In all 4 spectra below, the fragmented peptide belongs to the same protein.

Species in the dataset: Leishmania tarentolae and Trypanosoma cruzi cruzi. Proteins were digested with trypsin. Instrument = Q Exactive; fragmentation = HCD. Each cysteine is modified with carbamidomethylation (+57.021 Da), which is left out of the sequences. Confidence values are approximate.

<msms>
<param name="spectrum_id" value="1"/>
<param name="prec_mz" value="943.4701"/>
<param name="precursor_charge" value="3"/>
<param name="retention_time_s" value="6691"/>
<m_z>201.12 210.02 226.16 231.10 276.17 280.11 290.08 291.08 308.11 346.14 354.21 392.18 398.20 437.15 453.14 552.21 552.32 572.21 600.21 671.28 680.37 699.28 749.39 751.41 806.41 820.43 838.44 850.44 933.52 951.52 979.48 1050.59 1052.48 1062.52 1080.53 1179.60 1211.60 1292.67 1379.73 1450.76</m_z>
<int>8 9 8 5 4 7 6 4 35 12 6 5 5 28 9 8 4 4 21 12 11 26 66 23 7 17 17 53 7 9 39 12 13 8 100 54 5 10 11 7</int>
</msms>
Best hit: FCEYVPKGAPTQASLVTETPYNVTR
Assignment confidence: 0.99
Labelled peaks:
  201.12 int(SL)
  226.16 int(PK)
  231.10 int(TE)
  276.17 y2
  280.11 a2
  290.08 int(CE)
  308.11 b2
  354.21 int(PKGA)
  392.18 int(EYV)
  398.20 int(APTQ)
  437.15 b3
  453.14 int(CEY)
  552.21 int(CEYV)
  552.32 int(PKGAPT)
  572.21 a4
  600.21 b4
  671.28 a5
  699.28 b5
  749.39 y6
  850.44 y7
  979.48 y8
  1052.48 b9
  1062.52 y9-18
  1080.53 y9
  1179.60 y10
  1379.73 y12
  1450.76 y13

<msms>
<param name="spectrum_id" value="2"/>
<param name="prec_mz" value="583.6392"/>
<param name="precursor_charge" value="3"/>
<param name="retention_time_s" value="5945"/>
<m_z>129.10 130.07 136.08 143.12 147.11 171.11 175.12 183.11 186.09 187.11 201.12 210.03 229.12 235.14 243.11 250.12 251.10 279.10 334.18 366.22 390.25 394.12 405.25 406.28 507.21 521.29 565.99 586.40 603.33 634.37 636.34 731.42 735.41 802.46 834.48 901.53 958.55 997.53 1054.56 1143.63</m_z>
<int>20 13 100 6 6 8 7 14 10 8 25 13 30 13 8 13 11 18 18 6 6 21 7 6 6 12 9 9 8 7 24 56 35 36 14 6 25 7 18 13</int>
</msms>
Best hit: IDYDVGQGVAPLMSRK
Assignment confidence: 0.99
Labelled peaks:
  129.10 y1-18
  136.08 imm Y
  143.12 int(VA-28)
  147.11 y1
  171.11 int(VA)
  186.09 int(GQ)
  201.12 a2
  229.12 b2
  243.11 int(GQG)
  251.10 int(DY-28)
  279.10 int(DY)
  366.22 y6^2+
  390.25 y3
  394.12 int(DYD)
  507.21 b4
  521.29 y4
  634.37 y5
  731.42 y6
  802.46 y7
  901.53 y8
  958.55 y9
  1143.63 y11

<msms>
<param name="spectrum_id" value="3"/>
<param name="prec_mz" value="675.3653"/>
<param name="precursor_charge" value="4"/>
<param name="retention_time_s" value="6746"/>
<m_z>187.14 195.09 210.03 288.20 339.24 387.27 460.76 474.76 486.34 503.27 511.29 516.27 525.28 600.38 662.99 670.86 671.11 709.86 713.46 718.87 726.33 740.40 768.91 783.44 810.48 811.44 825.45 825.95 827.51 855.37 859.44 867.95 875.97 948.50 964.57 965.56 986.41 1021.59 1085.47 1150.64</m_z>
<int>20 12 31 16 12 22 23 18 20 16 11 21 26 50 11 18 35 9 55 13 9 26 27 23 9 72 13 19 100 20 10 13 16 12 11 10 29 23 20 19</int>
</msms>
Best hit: AAVDRLNAHTLGSELEGHNLNVVIR
Assignment confidence: 0.99
Labelled peaks:
  195.09 int(GH)
  288.20 y2
  387.27 y3
  474.76 b9^2+
  486.34 y4
  511.29 y9^2+
  516.27 b10-18^2+
  525.28 b10^2+
  600.38 y5
  670.86 precursor-18^4+
  671.11 precursor-17^4+
  709.86 b14-17^2+
  713.46 y6
  740.40 b7
  768.91 y14^2+
  783.44 a8
  810.48 y7-17
  811.44 b8
  825.45 y15^2+
  825.95 y15^2+ isotope
  827.51 y7
  859.44 b17-17^2+
  867.95 b17^2+
  875.97 y16^2+
  948.50 b9
  964.57 y8
  1021.59 y9
  1150.64 y10

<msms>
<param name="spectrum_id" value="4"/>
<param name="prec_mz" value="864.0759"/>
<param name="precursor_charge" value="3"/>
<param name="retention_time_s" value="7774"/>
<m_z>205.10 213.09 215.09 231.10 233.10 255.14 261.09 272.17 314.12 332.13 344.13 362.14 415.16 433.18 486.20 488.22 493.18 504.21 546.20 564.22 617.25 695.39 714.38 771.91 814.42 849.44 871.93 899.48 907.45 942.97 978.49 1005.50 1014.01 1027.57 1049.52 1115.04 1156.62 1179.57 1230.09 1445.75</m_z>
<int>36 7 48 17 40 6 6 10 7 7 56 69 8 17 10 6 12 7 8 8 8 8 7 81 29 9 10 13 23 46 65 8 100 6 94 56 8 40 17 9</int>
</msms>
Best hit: MTEMAAAAADAERDEKGFFYLPR
Assignment confidence: 0.99
Labelled peaks:
  205.10 a2
  213.09 int(TE-18)
  215.09 b2-18
  231.10 int(TE)
  233.10 b2
  255.14 y2-17
  261.09 int(EM)
  272.17 y2
  314.12 int(EMA-18)
  332.13 int(EMA)
  344.13 b3-18
  362.14 b3
  433.18 int(TEMA)
  493.18 b4
  546.20 b5-18
  564.22 b5
  617.25 b6-18
  695.39 y5
  714.38 y11^2+
  814.42 y13^2+
  871.93 y14^2+
  899.48 y7
  907.45 y15^2+
  942.97 y16^2+
  978.49 y17^2+
  1014.01 y18^2+
  1027.57 y8
  1049.52 y19^2+
  1115.04 y20^2+
  1156.62 y9
  1179.57 y21^2+
  1230.09 y22^2+

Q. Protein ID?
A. Superoxide dismutase, putative (LtaPh_3027600, A0A640KMR3, Leishmania tarentolae).

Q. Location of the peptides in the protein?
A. FCEYVPKGAPTQASLVTETPYNVTR (9-33), MTEMAAAAADAERDEKGFFYLPR (37-59), IDYDVGQGVAPLMSRK (60-75), AAVDRLNAHTLGSELEGHNLNVVIR (87-111).

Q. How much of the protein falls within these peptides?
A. 89 of 268 residues covered (33%).